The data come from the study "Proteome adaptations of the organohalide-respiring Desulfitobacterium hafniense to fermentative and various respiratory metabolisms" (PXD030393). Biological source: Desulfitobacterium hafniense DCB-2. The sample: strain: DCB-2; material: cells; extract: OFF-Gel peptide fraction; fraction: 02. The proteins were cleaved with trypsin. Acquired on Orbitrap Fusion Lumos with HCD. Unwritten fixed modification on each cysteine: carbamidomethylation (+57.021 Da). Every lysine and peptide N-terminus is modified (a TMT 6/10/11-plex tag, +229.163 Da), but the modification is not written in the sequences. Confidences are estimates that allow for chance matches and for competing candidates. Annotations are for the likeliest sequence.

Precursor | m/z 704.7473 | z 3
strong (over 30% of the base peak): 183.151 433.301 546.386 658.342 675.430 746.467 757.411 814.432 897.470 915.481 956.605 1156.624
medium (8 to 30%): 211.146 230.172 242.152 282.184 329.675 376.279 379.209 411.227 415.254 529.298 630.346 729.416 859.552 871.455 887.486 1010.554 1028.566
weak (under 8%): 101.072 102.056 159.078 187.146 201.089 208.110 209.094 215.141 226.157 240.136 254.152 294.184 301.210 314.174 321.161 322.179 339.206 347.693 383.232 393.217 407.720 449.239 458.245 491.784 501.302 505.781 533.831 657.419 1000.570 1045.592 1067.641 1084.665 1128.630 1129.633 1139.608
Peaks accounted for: 376.279 -> y1, 433.301 -> y2, 546.386 -> y3, 675.430 -> y4, 746.467 -> y5, 859.552 -> y6, 956.605 -> y7, 1084.665 -> y8, 301.210 -> b1, 415.254 -> b2, 529.298 -> b3, 658.342 -> b4, 757.411 -> b5, 814.432 -> b6, 915.481 -> b7, 1028.566 -> b8, 1156.624 -> b9, 657.419 -> y4-H2O, 1067.641 -> y8-NH3, 533.831 -> y8-H2O^2, 897.470 -> b7-H2O, 1010.554 -> b8-H2O, 1139.608 -> b9-NH3, 501.302 -> a3, 630.346 -> a4, 729.416 -> a5, 887.486 -> a7, 1000.570 -> a8, 1128.630 -> a9, 159.078 -> int. GT, 183.151 -> int. PI-CO, 187.146 -> int. TI-CO, 201.089 -> int. AE, 211.146 -> int. PI, 215.141 -> int. TI, 242.152 -> int. IQ, 282.184 -> int. PIA, 314.174 -> int. IAE, 339.206 -> int. IQP, 411.227 -> int. PIAE, 101.072 -> imm. Q, 102.056 -> imm. E, 230.172 -> intact tag, 1129.633 -> a9 M+1
Candidates:
1) ANNEVGTIQPIAEIGK	99%
PTMs: only the fixed ones
Calculated monoisotopic mass: 2111.1992 Da
Precursor error: +9.9 ppm
Intensity explained: 90%
Backbone bonds with an ion: 15 of 15
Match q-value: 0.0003
Termini: one end was not made by the enzyme
Residues whose order the peaks leave open: none